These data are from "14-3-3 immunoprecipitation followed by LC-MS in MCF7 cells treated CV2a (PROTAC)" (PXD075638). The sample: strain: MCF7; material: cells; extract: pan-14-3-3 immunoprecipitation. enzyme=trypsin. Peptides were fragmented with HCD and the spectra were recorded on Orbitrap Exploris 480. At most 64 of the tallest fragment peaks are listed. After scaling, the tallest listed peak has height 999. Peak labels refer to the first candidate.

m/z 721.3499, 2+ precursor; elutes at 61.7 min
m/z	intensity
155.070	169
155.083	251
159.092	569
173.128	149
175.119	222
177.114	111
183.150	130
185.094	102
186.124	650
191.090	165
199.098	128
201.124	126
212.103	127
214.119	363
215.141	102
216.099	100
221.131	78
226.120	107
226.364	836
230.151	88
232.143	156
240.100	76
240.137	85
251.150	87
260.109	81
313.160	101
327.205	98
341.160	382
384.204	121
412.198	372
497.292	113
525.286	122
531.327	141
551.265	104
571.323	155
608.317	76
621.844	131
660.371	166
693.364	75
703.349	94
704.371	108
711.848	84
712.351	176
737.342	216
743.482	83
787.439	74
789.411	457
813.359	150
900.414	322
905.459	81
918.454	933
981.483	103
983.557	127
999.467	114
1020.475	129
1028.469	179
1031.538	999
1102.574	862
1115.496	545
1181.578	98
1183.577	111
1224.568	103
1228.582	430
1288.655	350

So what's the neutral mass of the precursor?
That works out to 1440.685 Da: (m/z − 1.00728) × 2.

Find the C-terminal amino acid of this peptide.
The residue is arginine (R).

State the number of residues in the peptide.
The peptide is 12 residues long.

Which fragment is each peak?
imm W	159.092
y1	175.119
a2	186.124
b2	214.119
b3	327.205
y5	551.265
prec-H2O++	712.351
y6	737.342
y7	900.414
y8	1028.469
y9	1115.496
y10	1228.582

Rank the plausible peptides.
{"NVLSQYWTMGSR": "99%"}
Another precursor seems to contribute: GPWALEEESLVGR [z=2] - b2 155.083, y2 232.143, b3 341.160, b4 412.198, b5 525.286, y5 531.327, y6 660.371, y7 789.411, y8 918.454, y9 1031.538, y10 1102.574, y11 1288.655